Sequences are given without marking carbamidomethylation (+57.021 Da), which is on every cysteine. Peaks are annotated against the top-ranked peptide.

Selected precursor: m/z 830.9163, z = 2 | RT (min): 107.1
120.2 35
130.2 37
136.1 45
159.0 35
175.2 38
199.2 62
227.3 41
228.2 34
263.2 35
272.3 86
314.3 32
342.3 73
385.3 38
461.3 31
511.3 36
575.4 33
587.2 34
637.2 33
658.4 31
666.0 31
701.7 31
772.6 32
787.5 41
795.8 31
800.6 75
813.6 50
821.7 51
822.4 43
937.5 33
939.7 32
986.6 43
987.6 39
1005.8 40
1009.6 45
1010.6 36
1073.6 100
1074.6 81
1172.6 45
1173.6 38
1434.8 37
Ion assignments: {"y1": 175.2, "y2": 272.3, "y3": 385.3, "y7": 986.6, "y8": 1073.6, "y9": 1172.6, "y9²⁺": 587.2, "y11": 1434.8, "b2": 227.3, "b3": 342.3, "a2": 199.2, "a3": 314.3, "p-H2O²⁺": 821.7, "imm. F": 120.2, "y8 iso1": 1074.6, "y9 iso1": 1173.6}
Proposed peptides: {"LLDFVSM[Oxidation]FCFIPR": "99%"}
Mods: oxidation on M7 | Calculated monoisotopic mass: 1659.8153 Da | Error: +1.6 ppm | Cleavages seen: 8 of 12 | Neutral mass: 1659.818 Da

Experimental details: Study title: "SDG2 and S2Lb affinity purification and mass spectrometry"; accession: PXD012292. Sample organism: Arabidopsis thaliana. Conditions of this sample: material: seedlings; time: 10 days old. Proteolytic enzyme: trypsin. Measured on Orbitrap Fusion. Fragment masses are of low resolution, good to about 0.5 m/z.